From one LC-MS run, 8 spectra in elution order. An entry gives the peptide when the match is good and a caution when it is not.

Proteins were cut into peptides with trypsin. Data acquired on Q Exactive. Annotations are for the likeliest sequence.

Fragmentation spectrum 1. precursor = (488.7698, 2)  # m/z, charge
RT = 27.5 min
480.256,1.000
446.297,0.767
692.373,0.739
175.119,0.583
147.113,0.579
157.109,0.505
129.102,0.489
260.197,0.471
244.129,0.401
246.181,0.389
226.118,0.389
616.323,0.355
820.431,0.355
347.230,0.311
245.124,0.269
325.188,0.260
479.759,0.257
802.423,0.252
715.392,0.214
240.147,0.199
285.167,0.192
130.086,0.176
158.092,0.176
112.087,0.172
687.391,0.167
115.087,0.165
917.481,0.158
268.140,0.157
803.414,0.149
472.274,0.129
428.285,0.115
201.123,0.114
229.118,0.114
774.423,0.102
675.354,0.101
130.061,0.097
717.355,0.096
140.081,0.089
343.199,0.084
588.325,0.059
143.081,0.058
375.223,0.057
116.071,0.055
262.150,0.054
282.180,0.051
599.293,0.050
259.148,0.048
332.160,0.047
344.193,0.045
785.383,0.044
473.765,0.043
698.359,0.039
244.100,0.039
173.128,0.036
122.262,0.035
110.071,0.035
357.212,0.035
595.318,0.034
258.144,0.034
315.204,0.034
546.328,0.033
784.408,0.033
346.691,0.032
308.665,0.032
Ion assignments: {"175.119": "y1", "262.150": "y2", "595.318": "y5", "692.373": "y6", "346.691": "y6 2+", "820.431": "y7", "285.167": "b2", "616.323": "b5", "308.665": "b5 2+", "715.392": "b6", "802.423": "b7", "157.109": "y1-H2O", "158.092": "y1-NH3", "245.124": "y2-NH3", "344.193": "y3-NH3", "675.354": "y6-NH3", "803.414": "y7-NH3", "268.140": "b2-NH3", "599.293": "b5-NH3", "698.359": "b6-NH3", "784.408": "b7-H2O", "785.383": "b7-NH3", "588.325": "a5", "687.391": "a6", "774.423": "a7", "479.759": "precursor-H2O 2+", "480.256": "precursor-NH3 2+", "226.118": "int(QP)", "258.144": "int(AVS)", "332.160": "int(PYA)", "112.087": "immonium R-NH3"}
Candidate peptides:
1) RQPYAVSR (0.95)

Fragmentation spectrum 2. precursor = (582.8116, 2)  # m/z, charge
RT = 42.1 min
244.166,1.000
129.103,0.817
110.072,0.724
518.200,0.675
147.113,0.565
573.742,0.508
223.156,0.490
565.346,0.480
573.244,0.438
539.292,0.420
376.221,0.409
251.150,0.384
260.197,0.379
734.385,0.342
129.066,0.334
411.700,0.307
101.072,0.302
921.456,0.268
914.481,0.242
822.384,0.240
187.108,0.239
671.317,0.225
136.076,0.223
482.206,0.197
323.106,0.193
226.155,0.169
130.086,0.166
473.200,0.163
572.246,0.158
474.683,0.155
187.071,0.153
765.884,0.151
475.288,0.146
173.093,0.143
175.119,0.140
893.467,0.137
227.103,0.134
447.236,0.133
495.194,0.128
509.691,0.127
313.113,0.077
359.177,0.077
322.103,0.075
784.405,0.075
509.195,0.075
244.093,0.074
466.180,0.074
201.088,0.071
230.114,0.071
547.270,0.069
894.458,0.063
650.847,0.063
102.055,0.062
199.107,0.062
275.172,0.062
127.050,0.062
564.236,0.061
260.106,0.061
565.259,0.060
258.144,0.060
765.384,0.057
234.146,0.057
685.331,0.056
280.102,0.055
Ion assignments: {"147.113": "y1", "244.166": "y2", "914.481": "y8", "251.150": "b2", "822.384": "b7", "411.700": "b7 2+", "921.456": "b8", "129.103": "y1-H2O", "130.086": "y1-NH3", "226.155": "y2-H2O", "447.236": "b4-H2O", "223.156": "a2", "893.467": "a8", "110.072": "immonium H", "136.076": "immonium Y"}
Candidate peptides:
1) HLVDHYGVPK (0.90)

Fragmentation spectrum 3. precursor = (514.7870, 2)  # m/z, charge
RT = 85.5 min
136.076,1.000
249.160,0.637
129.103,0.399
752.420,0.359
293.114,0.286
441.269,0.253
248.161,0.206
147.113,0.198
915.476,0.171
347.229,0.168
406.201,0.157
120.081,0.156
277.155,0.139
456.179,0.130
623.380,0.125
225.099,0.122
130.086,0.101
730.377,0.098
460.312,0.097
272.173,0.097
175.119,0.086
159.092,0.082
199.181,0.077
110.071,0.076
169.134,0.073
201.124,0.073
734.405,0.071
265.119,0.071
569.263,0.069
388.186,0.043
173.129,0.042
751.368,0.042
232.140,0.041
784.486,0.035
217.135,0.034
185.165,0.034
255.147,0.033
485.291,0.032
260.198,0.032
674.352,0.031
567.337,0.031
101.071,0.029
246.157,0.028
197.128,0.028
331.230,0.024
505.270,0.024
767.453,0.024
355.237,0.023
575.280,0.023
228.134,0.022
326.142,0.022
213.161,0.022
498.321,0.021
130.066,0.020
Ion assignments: {"147.113": "y1", "260.198": "y2", "347.229": "y3", "460.312": "y4", "623.380": "y5", "406.201": "b3", "569.263": "b4", "129.103": "y1-H2O", "130.086": "y1-NH3", "388.186": "b3-H2O", "751.368": "b6-H2O", "136.076": "immonium Y"}
Candidate peptides:
1) EIYYLSLK (0.85)

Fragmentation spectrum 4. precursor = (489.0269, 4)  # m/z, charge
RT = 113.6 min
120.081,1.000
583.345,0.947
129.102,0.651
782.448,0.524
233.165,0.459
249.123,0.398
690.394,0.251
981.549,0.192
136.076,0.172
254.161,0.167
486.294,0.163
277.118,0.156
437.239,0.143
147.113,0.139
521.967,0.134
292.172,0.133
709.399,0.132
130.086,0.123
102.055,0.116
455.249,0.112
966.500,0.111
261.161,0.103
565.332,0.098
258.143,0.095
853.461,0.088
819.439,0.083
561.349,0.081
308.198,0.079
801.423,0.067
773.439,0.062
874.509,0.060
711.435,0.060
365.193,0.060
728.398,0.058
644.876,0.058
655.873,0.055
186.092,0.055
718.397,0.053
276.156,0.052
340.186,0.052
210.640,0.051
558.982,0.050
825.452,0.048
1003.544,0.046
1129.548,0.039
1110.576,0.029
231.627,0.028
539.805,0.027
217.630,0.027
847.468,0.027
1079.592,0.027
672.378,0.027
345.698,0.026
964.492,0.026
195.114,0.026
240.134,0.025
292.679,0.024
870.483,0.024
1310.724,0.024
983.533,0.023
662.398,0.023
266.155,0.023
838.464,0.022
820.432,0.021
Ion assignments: no ion series assigned
Candidate peptides: no reliable match

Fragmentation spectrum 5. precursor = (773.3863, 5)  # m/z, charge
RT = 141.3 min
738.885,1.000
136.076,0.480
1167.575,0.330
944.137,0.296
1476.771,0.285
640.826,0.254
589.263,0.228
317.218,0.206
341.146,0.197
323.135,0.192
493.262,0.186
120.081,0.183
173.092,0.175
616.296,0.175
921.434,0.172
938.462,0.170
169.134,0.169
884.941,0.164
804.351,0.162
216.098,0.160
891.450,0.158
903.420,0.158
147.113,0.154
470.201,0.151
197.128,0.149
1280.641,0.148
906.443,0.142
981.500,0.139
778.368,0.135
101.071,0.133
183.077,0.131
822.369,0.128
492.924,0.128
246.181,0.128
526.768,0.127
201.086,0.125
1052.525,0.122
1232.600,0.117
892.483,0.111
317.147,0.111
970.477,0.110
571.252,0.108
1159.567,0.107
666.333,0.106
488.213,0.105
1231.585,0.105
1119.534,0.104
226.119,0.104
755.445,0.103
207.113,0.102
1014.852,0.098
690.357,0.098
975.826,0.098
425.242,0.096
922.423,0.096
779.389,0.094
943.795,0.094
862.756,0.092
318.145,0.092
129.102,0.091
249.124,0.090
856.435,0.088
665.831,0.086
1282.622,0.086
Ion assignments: {"147.113": "y1", "246.181": "y2", "317.218": "y3", "755.445": "y7", "892.483": "y8", "1052.525": "y9", "526.768": "y9 2+", "1167.575": "y10", "1280.641": "y11", "640.826": "y11 2+", "690.357": "y12 2+", "1476.771": "y13", "738.885": "y13 2+", "492.924": "y13 3+", "943.795": "y26 3+", "981.500": "y27 3+", "201.086": "b2", "822.369": "b8", "921.434": "b9", "906.443": "b17 2+", "129.102": "y1-H2O", "183.077": "b2-H2O", "341.146": "b4-H2O", "488.213": "b5-H2O", "589.263": "b6-H2O", "804.351": "b8-H2O", "903.420": "b9-H2O", "173.092": "a2", "169.134": "int(PV-CO)", "197.128": "int(PV)", "216.098": "int(SQ)", "249.124": "int(FT)", "317.147": "int(TSQ)", "425.242": "int(PVLD)", "101.071": "immonium Q", "120.081": "immonium F", "136.076": "immonium Y", "493.262": "y13 3+ isotope", "944.137": "y26 3+ isotope"}
Candidate peptides:
1) EAASFTSQVIIMNHPGQIGNGYAPVLDC[+57.0215]HTSHIAVK (0.90)

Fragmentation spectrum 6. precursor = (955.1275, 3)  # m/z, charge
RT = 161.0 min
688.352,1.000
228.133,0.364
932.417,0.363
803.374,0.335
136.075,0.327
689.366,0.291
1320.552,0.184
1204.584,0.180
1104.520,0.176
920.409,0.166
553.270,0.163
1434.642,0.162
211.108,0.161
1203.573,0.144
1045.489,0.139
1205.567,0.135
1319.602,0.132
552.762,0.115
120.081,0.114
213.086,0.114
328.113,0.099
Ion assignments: {"688.352": "y6", "803.374": "y7", "932.417": "y8", "1045.489": "y9", "1320.552": "y11", "228.133": "b2", "1203.573": "y21-H2O 2+", "211.108": "b2-NH3", "213.086": "int(PD)", "328.113": "int(DPD)"}
Candidate peptides:
1) INPDIAEEHQLAVIDC[+57.0215]LEDPDDTLK (0.90)

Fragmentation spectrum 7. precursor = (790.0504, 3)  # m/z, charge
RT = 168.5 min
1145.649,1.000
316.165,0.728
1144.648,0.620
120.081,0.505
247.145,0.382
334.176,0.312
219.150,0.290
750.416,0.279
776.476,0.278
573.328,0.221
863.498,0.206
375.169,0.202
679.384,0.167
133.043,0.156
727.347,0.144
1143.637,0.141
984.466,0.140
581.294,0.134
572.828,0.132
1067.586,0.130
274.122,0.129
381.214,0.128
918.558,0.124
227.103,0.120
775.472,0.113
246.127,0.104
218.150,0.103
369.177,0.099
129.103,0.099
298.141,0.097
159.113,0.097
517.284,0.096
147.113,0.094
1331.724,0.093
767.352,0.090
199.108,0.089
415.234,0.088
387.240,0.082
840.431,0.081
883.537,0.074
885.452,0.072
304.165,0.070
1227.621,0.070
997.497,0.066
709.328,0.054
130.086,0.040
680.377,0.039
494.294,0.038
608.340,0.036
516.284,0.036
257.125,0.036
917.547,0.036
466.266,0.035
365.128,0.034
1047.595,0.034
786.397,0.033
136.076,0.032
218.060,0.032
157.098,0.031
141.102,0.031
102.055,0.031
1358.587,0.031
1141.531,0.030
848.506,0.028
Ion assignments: {"147.113": "y1", "218.150": "y2", "381.214": "y3", "494.294": "y4", "608.340": "y5", "679.384": "y6", "750.416": "y7", "863.498": "y8", "1067.586": "y10", "1227.621": "y11", "997.497": "y19 2+", "274.122": "b2", "375.169": "b3", "727.347": "b7", "840.431": "b8", "1141.531": "b11", "1358.587": "b13", "129.103": "y1-H2O", "130.086": "y1-NH3", "709.328": "b7-H2O", "133.043": "a1", "246.127": "a2", "257.125": "int(AAN)", "365.128": "int(C[+57.0215]GF)", "466.266": "int(PPSAL)", "581.294": "int(PPSALD)", "102.055": "immonium E", "120.081": "immonium F", "136.076": "immonium Y"}
Candidate peptides:
1) C[+57.0215]LTPPSALDGEC[+57.0215]GFIAANLYAK (0.50)
2) C[+57.0215]LTPPSALDGEC[+57.0215]GFLAANLYAK (0.50)

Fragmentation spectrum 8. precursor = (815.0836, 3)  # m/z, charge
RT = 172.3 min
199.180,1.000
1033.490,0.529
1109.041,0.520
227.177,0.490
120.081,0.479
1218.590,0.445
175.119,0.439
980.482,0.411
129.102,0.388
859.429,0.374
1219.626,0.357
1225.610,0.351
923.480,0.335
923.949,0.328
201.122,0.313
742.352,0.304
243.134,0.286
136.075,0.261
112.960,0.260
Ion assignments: {"175.119": "y1", "1033.490": "y9", "859.429": "y16 2+", "923.949": "y17 2+", "980.482": "y18 2+", "1109.041": "y20 2+", "227.177": "b2", "1225.610": "b11", "199.180": "a2", "243.134": "int(LE)"}
Candidate peptides:
1) LLEQIEELGEAGKVDEAEALMR (0.90)